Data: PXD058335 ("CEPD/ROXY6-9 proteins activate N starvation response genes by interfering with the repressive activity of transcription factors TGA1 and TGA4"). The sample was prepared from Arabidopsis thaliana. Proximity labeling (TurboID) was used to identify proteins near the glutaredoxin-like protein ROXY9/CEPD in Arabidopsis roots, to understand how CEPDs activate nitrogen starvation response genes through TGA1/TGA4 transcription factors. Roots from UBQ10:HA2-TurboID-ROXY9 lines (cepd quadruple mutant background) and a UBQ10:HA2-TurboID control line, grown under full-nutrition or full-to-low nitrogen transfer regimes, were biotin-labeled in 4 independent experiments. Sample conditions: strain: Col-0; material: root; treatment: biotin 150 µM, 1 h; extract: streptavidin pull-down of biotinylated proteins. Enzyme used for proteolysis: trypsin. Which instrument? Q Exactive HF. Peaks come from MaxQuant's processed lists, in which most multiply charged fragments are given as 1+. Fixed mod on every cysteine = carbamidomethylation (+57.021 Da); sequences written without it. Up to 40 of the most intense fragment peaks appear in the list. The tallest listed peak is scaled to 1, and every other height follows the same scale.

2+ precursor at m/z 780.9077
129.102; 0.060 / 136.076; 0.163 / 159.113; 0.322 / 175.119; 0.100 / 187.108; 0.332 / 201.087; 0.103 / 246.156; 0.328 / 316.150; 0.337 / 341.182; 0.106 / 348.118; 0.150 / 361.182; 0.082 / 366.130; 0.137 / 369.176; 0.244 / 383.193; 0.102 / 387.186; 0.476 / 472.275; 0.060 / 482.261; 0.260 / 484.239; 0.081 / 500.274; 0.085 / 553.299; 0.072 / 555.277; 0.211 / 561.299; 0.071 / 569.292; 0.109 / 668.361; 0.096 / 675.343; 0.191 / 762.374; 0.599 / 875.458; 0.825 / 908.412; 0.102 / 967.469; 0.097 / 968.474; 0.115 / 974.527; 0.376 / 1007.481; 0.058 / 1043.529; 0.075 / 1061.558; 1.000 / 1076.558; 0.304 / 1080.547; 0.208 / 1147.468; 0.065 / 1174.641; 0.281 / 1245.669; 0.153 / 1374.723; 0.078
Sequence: SVEALSVLSNSIDAR
Estimated probability: 0.99
PTMs: none
Precursor mass error: -9.4 ppm
Bonds covered: 12 of 14
Measured neutral mass: 1559.801 Da
Order not fixed by the main ion series: S1-V2, S11-I12
Matched peaks: 159.113 -> a2, 175.119 -> y1, 187.108 -> b2, 201.087 -> internal EA, 246.156 -> y2, 316.150 -> b3, 361.182 -> y3, 369.176 -> b4-H2O, 387.186 -> b4, 472.275 -> a5, 482.261 -> b5-H2O, 500.274 -> b5, 561.299 -> y5, 569.292 -> b6-H2O, 668.361 -> b7-H2O, 675.343 -> y6, 762.374 -> y7, 875.458 -> y8, 974.527 -> y9, 1061.558 -> y10, 1174.641 -> y11, 1245.669 -> y12, 1374.723 -> y13